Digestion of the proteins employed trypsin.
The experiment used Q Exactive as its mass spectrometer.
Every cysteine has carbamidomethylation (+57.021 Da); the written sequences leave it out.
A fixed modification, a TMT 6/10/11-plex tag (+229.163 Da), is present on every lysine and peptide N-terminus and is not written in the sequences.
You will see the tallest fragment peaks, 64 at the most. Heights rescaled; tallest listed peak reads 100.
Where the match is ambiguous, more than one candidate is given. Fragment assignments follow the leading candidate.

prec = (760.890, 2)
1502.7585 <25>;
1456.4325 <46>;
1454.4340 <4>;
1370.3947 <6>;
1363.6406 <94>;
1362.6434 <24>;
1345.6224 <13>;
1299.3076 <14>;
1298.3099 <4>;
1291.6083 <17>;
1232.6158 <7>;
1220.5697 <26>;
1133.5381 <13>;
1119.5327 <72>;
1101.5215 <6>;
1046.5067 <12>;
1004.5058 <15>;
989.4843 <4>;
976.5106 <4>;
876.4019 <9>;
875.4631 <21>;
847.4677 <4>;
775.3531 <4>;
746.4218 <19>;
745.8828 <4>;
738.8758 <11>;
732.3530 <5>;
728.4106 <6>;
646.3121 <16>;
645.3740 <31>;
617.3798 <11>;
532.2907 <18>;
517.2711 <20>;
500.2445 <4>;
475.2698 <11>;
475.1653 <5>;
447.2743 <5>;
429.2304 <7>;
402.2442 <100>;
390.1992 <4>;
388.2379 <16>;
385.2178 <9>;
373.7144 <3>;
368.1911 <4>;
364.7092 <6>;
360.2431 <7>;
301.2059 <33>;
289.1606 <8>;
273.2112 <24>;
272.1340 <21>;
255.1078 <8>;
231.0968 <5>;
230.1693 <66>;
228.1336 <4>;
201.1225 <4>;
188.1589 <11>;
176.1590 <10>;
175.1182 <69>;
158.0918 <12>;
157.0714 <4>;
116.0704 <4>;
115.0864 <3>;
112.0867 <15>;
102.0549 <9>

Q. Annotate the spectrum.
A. 175.1182 -> y1 +R, 289.1606 -> y2 +N, 402.2442 -> y3 +L, 517.2711 -> y4 +D, 646.3121 -> y5 +E, 775.3531 -> y6 +E, 876.4019 -> y7 +T, 989.4843 -> y8 +L, 1046.5067 -> y9 +G, 1133.5381 -> y10 +S, 1220.5697 -> y11 +S, 301.2059 -> b1 +A, 388.2379 -> b2 +S, 475.2698 -> b3 +S, 532.2907 -> b4 +G, 645.3740 -> b5 +L, 746.4218 -> b6 +T, 875.4631 -> b7 +E, 1004.5058 -> b8 +E, 1119.5327 -> b9 +D, 1232.6158 -> b10 +L, 158.0918 -> y1-NH3, 272.1340 -> y2-NH3, 385.2178 -> y3-NH3, 500.2445 -> y4-NH3, 728.4106 -> b6-H2O, 1101.5215 -> b9-H2O, 273.2112 -> a1, 360.2431 -> a2, 447.2743 -> a3, 617.3798 -> a5, 847.4677 -> a7, 976.5106 -> a8, 228.1336 -> internal-LN, 231.0968 -> internal-TE, 475.1653 -> internal-TEED, 102.0549 -> imm(E), 112.0867 -> imm(R-NH3), 230.1693 -> intact tag

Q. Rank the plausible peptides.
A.
1. ASSGLTEEDLNR: 99%

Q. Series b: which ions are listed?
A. b1, b2, b3, b4, b5, b6, b7, b8, b9 and b10.

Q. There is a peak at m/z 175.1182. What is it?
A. The peak at m/z 175.1182 belongs to y1, i.e. the last residue (R), charge 1+.

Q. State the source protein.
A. Peripheral plasma membrane protein CASK (NEMVEDRAFT_v1g209174, A7SAA1), residues 47 to 58.

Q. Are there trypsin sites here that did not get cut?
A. Missed sites: 0.